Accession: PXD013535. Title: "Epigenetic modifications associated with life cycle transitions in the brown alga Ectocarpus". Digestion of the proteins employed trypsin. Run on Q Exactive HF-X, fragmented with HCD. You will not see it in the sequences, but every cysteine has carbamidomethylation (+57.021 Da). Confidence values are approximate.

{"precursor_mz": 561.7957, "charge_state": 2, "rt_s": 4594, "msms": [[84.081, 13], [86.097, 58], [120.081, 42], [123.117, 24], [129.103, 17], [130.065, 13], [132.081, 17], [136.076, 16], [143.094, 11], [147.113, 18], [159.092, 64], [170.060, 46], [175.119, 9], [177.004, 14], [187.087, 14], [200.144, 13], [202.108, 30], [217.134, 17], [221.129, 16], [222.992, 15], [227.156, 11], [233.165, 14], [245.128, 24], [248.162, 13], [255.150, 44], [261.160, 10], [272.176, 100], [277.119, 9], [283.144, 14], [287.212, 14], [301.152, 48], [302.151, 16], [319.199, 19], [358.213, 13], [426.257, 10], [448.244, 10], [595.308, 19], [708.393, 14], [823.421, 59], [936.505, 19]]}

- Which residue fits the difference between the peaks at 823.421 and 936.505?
  The observed gap, 113.084, agrees with the residue mass of leucine or isoleucine (L/I), 113.084.

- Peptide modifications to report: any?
  No, there is none to report.

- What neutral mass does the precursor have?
  Multiplying (m/z − 1.00728) by 2 gives a neutral mass of 1121.577 Da.

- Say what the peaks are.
  272.176 a2 | 159.092 imm W | 823.421 y7 | 86.097 imm L/I | 120.081 imm F | 319.199 y3 | 595.308 y5 | 936.505 y8 | 147.113 y1 | 129.103 y1-H2O | 708.393 y6 | 233.165 internal IF-CO | 84.081 imm K-NH3 | 248.162 y2 | 448.244 y4 | 261.160 internal IF | 277.119 internal FE

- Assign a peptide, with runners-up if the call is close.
  1) WIDIFEATK	confident

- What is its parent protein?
  RRM domain-containing protein (Esi_0003_0226, D7FW49), residues 210 to 218.

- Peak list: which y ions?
  y1, y2, y3, y4, y5, y6, y7 and y8.

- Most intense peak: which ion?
  m/z 272.176 is a2: the first 2 residues (WI), charge 1+, minus CO.

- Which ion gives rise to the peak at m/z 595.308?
  m/z 595.308 is labelled y5, which refers to the last 5 residues (FEATK), charge 1+.